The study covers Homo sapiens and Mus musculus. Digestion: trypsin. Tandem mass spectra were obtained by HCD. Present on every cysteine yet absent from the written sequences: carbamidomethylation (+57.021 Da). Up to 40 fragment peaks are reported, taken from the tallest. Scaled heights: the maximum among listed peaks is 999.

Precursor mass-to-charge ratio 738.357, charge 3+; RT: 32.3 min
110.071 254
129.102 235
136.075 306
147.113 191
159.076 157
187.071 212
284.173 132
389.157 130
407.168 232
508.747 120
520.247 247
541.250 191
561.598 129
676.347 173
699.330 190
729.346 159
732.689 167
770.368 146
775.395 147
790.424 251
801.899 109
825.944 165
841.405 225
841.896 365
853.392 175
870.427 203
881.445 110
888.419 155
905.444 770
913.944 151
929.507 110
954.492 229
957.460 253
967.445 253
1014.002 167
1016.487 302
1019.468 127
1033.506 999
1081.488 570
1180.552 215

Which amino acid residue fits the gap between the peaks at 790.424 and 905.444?
The step is 115.020; aspartate (D) has residue mass 115.027 and matches it.

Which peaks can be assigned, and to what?
y1 at 147.113, y6 at 790.424, y7 at 905.444, y8 at 1033.506, y13 2+ at 801.899, y14 2+ at 870.427, y15 2+ at 913.944, y16 2+ at 957.460, y17 2+ at 1014.002, b2 at 187.071, b9 at 967.445, b10 at 1081.488, b10 2+ at 541.250, b11 at 1180.552, y1-H2O at 129.102, y7-NH3 at 888.419, y8-NH3 at 1016.487, y8-NH3 2+ at 508.747, a2 at 159.076, precursor-NH3 3+ at 732.689, imm. H at 110.071

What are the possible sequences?
GEISSHELNNVQDNEMLRK
ID confidence: very strong
Close rivals: nothing close